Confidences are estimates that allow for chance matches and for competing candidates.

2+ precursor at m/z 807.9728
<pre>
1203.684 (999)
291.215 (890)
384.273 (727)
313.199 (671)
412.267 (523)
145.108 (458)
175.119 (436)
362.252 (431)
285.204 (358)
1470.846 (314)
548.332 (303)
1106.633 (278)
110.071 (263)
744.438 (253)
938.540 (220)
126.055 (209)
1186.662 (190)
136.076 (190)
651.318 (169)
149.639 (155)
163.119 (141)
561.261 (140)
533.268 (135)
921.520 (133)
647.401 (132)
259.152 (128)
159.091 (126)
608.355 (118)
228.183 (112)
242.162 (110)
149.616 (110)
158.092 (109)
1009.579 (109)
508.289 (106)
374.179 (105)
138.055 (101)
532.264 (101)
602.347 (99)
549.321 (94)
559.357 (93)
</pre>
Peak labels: y1 (175.119); y9 (938.540); y10 (1009.579); y11 (1106.633); y12 (1203.684); y12++ (602.347); b1 (242.162); b2 (313.199); b3 (412.267); y1-NH3 (158.092); y9-NH3 (921.520); y12-NH3 (1186.662); a2 (285.204); a3 (384.273); tag ion (145.108)
Proposed peptide: (+144.10)-PAVPPAPGPGQLTLR, probability 0.99
PTMs: an iTRAQ 4-plex tag on the N-terminus
Elemental formula: C71[13C]3H123N20[15N]O19
Theoretical neutral mass: 1613.9375 Da
Error: -4.0 ppm
Backbone bonds with an ion: 7 of 14
From protein: Synaptic vesicle membrane protein VAT-1 homolog (Vat1, Q62465)
Position in protein: 81-95
Protein's organism: Mus musculus

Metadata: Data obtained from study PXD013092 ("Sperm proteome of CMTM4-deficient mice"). Taxonomy: Mus musculus. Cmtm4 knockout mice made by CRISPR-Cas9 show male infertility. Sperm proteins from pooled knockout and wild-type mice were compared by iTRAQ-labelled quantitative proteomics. Experimental condition: material: sperm; itraq mix: Cmtm4 knockout and wild type. Peptides were produced with trypsin as the protease. Instrument of acquisition: Q Exactive.